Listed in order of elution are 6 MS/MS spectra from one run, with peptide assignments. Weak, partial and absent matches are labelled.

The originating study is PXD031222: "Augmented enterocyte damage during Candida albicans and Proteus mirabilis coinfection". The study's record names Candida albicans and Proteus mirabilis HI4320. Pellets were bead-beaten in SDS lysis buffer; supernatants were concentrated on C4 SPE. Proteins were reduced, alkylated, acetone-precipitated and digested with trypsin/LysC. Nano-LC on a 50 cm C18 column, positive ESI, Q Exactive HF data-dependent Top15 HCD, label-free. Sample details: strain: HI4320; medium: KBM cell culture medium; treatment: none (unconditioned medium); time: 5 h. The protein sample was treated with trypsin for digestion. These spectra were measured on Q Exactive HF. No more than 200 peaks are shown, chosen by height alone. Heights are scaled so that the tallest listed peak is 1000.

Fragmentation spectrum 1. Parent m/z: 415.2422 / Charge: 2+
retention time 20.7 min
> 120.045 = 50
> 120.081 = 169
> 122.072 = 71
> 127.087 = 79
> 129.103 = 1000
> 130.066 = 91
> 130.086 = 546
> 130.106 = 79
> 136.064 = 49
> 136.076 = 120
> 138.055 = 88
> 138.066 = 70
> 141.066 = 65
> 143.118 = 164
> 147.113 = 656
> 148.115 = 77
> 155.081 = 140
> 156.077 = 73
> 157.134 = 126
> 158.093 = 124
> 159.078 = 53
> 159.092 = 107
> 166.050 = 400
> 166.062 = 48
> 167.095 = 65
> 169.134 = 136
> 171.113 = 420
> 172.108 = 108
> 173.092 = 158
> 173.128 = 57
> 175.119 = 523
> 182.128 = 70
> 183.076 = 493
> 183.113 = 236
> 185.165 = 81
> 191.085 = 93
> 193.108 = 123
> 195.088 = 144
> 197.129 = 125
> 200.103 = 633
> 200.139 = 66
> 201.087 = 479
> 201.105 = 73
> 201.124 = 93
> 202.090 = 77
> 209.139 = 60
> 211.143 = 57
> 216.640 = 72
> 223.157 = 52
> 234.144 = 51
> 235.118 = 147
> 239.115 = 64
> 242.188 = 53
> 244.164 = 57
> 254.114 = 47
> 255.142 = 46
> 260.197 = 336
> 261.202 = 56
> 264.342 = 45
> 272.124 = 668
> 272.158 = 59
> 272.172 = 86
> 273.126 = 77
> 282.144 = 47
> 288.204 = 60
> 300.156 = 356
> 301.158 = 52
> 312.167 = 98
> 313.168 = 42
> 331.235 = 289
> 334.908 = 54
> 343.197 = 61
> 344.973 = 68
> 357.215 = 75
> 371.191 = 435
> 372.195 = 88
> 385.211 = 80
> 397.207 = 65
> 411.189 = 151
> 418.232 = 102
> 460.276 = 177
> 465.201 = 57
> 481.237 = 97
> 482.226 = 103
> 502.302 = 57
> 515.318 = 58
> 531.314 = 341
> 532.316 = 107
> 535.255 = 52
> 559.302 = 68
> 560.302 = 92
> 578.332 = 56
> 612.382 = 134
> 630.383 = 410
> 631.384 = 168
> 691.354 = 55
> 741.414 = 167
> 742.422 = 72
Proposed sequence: AQVAEAIK (99%)
Calculated monoisotopic mass: 828.4705 Da
Taxon: Proteus mirabilis
Measured neutral mass: 828.470 Da
Fragment ions:
147.11: y_1
260.20: y_2
331.24: y_3
460.28: y_4
531.31: y_5
630.38: y_6
200.10: b_2
129.10: y_1-H2O
130.09: y_1-NH3
242.19: y_2-H2O
741.41: y_7-NH3
183.08: b_2-NH3
282.14: b_3-NH3
481.24: b_5-H2O
482.23: b_5-NH3
172.11: a_2
254.11: int AEA-H2O
272.12: int AEA
300.16: int VAE
371.19: int VAEA
385.21: int AEAI
130.11: y_1-H2O isotope
148.12: y_1 isotope
201.11: b_2 isotope
261.20: y_2 isotope
273.13: int AEA isotope
301.16: int VAE isotope
372.20: int VAEA isotope
532.32: y_5 isotope
631.38: y_6 isotope
742.42: y_7-NH3 isotope

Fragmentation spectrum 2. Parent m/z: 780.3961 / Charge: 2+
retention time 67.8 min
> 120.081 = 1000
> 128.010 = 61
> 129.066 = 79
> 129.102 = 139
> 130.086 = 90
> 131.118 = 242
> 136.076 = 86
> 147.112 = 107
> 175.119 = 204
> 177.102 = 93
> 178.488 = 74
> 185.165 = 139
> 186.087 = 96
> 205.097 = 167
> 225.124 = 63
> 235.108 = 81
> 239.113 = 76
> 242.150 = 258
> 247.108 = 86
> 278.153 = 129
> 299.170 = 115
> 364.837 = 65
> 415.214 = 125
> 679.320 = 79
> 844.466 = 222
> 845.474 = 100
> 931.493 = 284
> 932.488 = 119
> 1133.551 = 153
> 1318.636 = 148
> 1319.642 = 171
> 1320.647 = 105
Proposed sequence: IQGQSDSPLTAMGVR (90%)
Calculated monoisotopic mass: 1558.7773 Da
Taxon: Proteus mirabilis
Measured neutral mass: 1558.778 Da
Fragment ions:
175.12: y_1
844.47: y_8
931.49: y_9
1133.55: y_11
1318.64: y_13
242.15: b_2
299.17: b_3
225.12: b_2-NH3
845.47: y_8 isotope
932.49: y_9 isotope
1319.64: y_13 isotope
1320.65: y_13 2nd isotope

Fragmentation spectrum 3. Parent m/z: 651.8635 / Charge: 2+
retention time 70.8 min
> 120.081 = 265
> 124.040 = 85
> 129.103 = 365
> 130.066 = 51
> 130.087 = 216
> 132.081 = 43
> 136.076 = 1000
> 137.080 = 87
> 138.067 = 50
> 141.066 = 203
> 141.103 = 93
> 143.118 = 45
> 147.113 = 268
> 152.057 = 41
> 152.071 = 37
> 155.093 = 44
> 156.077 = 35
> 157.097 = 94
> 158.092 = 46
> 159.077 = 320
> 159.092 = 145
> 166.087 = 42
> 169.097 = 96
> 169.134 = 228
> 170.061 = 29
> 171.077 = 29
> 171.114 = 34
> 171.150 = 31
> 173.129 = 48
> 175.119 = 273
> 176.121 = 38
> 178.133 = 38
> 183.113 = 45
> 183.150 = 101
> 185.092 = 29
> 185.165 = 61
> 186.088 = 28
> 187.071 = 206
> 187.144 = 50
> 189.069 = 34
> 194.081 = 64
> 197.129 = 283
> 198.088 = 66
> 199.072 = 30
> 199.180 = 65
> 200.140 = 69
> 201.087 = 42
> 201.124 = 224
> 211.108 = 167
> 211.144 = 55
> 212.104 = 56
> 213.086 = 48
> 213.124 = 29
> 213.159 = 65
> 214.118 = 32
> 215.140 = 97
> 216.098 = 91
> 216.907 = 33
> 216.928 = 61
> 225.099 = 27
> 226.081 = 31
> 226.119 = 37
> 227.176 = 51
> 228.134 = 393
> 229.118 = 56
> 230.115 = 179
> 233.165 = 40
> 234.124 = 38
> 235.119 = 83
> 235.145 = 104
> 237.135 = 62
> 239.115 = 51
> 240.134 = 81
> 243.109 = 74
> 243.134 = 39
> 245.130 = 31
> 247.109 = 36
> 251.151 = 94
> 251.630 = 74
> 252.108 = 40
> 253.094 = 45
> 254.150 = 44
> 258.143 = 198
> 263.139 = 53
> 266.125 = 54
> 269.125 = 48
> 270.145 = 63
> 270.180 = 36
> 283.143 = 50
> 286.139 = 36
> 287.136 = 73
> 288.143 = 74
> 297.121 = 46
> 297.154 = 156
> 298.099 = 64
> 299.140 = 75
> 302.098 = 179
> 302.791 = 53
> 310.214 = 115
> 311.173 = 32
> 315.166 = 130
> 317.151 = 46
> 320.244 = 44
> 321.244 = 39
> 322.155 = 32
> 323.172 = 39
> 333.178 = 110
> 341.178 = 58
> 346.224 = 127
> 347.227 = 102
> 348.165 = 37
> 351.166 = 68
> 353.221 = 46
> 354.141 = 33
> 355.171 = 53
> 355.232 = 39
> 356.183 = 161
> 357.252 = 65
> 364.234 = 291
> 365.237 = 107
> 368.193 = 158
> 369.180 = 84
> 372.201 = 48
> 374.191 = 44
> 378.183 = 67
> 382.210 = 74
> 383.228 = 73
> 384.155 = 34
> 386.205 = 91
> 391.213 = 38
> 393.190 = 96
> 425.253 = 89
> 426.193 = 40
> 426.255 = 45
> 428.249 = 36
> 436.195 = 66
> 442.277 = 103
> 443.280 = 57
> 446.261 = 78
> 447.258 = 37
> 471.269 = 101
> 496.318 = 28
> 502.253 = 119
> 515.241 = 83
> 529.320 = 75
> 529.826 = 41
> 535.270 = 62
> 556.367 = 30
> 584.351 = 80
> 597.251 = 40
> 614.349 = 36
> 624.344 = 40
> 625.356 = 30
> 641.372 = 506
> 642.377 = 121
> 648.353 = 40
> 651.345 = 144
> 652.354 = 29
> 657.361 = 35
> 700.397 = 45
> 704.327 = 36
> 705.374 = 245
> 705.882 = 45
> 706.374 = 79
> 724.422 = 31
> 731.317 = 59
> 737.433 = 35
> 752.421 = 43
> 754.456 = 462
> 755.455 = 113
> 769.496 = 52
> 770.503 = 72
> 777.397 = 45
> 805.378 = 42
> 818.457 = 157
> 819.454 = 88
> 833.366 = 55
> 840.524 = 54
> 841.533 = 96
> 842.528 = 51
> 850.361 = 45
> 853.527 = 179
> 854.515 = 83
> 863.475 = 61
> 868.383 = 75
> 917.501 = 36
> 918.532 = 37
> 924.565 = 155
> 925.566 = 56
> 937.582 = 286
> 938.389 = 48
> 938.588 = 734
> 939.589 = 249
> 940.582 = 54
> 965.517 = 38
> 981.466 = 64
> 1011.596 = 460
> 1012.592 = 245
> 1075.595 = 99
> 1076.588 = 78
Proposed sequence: VQSAVLGLVNM(ox)R (90%)
Calculated monoisotopic mass: 1301.7126 Da
Taxon: Proteus mirabilis
Measured neutral mass: 1301.712 Da
Fragment ions:
175.12: y_1
322.16: y_2
436.20: y_3
535.27: y_4
648.35: y_5
705.37: y_6
818.46: y_7
1075.60: y_10
228.13: b_2
315.17: b_3
386.21: b_4
158.09: y_1-NH3
372.20: y_3-CH4SO
471.27: y_4-CH4SO
584.35: y_5-CH4SO
641.37: y_6-CH4SO
754.46: y_7-CH4SO
853.53: y_8-CH4SO
924.57: y_9-CH4SO
1011.60: y_10-CH4SO
211.11: b_2-NH3
297.15: b_3-H2O
368.19: b_4-H2O
369.18: b_4-NH3
200.14: a_2
176.12: y_1 isotope
642.38: y_6-CH4SO isotope
706.37: y_6 isotope
755.46: y_7-CH4SO isotope
819.45: y_7 isotope
925.57: y_9-CH4SO isotope
1012.59: y_10-CH4SO isotope
Another precursor seems to contribute: ILHPATLLPAVR [z=2] - b_2 227.18, b_3 364.23, y_4 442.28, y_7 769.50, y_9 937.58

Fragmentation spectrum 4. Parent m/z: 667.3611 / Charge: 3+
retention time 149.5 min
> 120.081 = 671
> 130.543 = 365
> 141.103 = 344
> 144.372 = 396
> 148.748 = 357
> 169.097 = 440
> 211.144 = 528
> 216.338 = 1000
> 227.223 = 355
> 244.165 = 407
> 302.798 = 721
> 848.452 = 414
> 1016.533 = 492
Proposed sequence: SNPLLSTTGLPAFSQIEPK (60%)
Measured neutral mass: 1999.061 Da
Fragment ions:
244.17: y_2
848.45: y_7
1016.53: y_9
120.08: imm(F)

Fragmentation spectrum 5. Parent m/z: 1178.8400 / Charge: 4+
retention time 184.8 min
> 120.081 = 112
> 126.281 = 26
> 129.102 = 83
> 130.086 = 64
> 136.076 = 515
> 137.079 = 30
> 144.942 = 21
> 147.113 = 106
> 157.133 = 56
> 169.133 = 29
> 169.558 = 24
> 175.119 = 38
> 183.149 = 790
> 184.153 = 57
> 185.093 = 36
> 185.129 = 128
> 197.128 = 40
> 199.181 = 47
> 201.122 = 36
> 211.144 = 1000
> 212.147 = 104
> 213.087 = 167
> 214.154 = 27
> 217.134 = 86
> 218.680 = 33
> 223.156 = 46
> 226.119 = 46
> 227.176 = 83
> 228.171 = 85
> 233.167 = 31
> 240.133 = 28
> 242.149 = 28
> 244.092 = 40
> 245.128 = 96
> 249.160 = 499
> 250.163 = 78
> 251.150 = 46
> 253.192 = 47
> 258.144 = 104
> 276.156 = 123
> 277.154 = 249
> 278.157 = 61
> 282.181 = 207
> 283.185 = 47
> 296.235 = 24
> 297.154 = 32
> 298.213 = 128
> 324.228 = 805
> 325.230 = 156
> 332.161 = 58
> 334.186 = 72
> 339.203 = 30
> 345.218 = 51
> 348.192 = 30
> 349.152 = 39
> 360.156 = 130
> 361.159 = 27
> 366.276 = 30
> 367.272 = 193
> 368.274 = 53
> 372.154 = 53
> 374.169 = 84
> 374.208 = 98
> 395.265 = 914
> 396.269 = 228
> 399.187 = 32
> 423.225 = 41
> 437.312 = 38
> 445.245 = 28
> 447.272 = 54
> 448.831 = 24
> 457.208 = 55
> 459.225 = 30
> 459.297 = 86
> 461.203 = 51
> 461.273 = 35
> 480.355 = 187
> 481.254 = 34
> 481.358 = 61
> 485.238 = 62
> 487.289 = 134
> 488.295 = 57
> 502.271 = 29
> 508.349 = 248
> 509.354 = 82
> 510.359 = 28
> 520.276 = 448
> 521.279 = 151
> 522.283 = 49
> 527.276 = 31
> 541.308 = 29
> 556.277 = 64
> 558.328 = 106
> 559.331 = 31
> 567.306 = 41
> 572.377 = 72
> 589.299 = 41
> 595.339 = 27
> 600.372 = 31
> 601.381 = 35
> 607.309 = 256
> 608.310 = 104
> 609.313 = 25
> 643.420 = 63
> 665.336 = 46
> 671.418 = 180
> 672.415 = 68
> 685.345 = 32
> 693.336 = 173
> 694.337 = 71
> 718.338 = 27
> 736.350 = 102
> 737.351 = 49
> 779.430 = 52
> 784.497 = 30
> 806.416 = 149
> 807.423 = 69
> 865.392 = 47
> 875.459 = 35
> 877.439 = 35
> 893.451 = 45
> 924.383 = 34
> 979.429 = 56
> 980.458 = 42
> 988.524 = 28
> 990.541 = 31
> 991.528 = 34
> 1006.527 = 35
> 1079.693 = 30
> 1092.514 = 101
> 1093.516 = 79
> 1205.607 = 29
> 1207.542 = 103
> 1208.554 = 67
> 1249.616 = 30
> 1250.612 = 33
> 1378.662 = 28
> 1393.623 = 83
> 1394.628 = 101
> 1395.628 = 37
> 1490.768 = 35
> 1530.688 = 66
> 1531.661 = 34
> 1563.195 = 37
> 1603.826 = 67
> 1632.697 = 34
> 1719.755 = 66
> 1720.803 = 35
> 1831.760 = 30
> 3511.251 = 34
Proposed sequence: YLPLLALPDFPVHISLNEQLINSFMQSTHWDLNEESPFEK (90%)
Calculated monoisotopic mass: 4711.3309 Da
Taxon: Proteus mirabilis
Measured neutral mass: 4711.331 Da
Fragment ions:
147.11: y_1
276.16: y_2
423.23: y_3
520.28: y_4
607.31: y_5
736.35: y_6
865.39: y_7
979.43: y_8
1092.51: y_9
1207.54: y_10
1393.62: y_11
1530.69: y_12
277.15: b_2
374.21: b_3
487.29: b_4
600.37: b_5
671.42: b_6
784.50: b_7
129.10: y_1-H2O
130.09: y_1-NH3
258.14: y_2-H2O
502.27: y_4-H2O
589.30: y_5-H2O
718.34: y_6-H2O
249.16: a_2
459.30: a_4
572.38: a_5
643.42: a_6
282.18: int ALP
298.21: int LLA
324.23: int LPL
332.16: int SPF
334.19: int PVH
349.15: int NSF
360.16: int PDF
374.17: int PFE
395.27: int PLLA
437.31: int LPLL
447.27: int PVHI
457.21: int PDFP
459.23: int DFPV
461.20: int ESPF
481.25: int FPVH
485.24: int LNEQ
508.35: int PLLAL
556.28: int PDFPV
693.34: int PDFPVH
120.08: imm(F)
136.08: imm(Y)
137.08: imm(Y) isotope
250.16: a_2 isotope
278.16: b_2 isotope
283.19: int ALP isotope
325.23: int LPL isotope
361.16: int PDF isotope
396.27: int PLLA isotope
488.30: b_4 isotope
509.35: int PLLAL isotope
510.36: int PLLAL 2nd isotope
521.28: y_4 isotope
522.28: y_4 2nd isotope
608.31: y_5 isotope
609.31: y_5 2nd isotope
672.42: b_6 isotope
694.34: int PDFPVH isotope
737.35: y_6 isotope
1093.52: y_9 isotope
1208.55: y_10 isotope
1394.63: y_11 isotope
1395.63: y_11 2nd isotope

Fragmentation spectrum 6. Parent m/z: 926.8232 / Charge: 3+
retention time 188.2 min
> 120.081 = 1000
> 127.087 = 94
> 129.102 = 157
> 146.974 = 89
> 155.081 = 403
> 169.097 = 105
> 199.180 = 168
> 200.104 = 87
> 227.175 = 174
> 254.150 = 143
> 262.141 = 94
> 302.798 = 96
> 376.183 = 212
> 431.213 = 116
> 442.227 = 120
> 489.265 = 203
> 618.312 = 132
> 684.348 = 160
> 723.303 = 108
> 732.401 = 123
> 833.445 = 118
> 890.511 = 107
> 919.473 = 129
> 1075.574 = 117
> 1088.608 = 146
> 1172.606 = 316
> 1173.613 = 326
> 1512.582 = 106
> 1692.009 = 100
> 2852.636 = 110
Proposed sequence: LLAQVFTMLDDFIVPGVSTLEINDK (90%)
Calculated monoisotopic mass: 2777.4561 Da
Taxon: Proteus mirabilis
Measured neutral mass: 2777.448 Da
Fragment ions:
262.14: y_2
376.18: y_3
489.27: y_4
618.31: y_5
919.47: y_8
1075.57: y_10
1172.61: y_11
227.18: b_2
129.10: y_1-H2O
199.18: a_2
127.09: int PG-CO
155.08: int PG
200.10: int AQ
254.15: int VPG
431.21: int STLE
442.23: int PGVST
120.08: imm(F)
1173.61: y_11 isotope